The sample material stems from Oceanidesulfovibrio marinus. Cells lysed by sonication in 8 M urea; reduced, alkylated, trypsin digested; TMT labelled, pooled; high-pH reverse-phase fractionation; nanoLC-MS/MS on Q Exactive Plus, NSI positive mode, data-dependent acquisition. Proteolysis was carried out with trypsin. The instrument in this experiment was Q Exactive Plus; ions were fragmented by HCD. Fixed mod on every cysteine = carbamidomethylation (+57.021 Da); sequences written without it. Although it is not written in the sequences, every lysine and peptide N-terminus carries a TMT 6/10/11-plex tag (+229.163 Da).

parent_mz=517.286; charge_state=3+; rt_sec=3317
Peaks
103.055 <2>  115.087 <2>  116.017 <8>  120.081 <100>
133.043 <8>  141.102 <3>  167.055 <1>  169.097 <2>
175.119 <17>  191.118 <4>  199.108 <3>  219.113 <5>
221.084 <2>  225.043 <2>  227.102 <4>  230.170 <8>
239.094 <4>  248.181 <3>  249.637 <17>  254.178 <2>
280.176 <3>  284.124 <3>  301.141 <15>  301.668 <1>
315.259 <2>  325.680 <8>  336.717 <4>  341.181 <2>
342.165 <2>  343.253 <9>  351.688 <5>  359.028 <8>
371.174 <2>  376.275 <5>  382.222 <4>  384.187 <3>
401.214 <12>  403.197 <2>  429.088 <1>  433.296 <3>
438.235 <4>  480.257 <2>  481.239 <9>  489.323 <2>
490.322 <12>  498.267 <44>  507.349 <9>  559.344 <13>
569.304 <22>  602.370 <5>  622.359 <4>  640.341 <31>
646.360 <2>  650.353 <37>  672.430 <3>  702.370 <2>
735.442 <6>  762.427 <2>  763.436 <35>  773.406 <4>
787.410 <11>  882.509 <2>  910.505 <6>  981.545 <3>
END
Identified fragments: y1+ +R = 175.119, y3+ +PE = 401.214, y4+ +P = 498.267, y4++ = 249.637, y5+ +A = 569.304, y6+ +A = 640.341, y7+ +F = 787.410, b1+ +L = 343.253, b2+ +F = 490.322, b3+ +C = 650.353, b4+ +L = 763.436, b5+ +F = 910.505, b6+ +A = 981.545, y3-NH3+ = 384.187, y4-H2O+ = 480.257, y4-NH3+ = 481.239, a1+ = 315.259, a3+ = 622.359, a4+ = 735.442, a5+ = 882.509, int. AP-CO = 141.102, int. AP = 169.097, int. FA-CO = 191.118, int. PE-CO = 199.108, int. FA = 219.113, int. PE = 227.102, immonium F = 120.081, immonium C(cam) = 133.043, whole tag = 230.170
Likeliest peptide: LFCLFAAPPER 99%
Mods: only the fixed ones
Molecular formula: C70[13C]4H113N16[15N]O17S
Calculated mass: 1548.8326 Da
Explained intensity: 75%
Bonds covered: 9 of 10
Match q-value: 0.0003
Protein match: Leucine--tRNA ligase (leuS, A0ABX6NDF9)
Measured neutral mass: 1548.836 Da
Order not fixed by the main ion series: P9-E10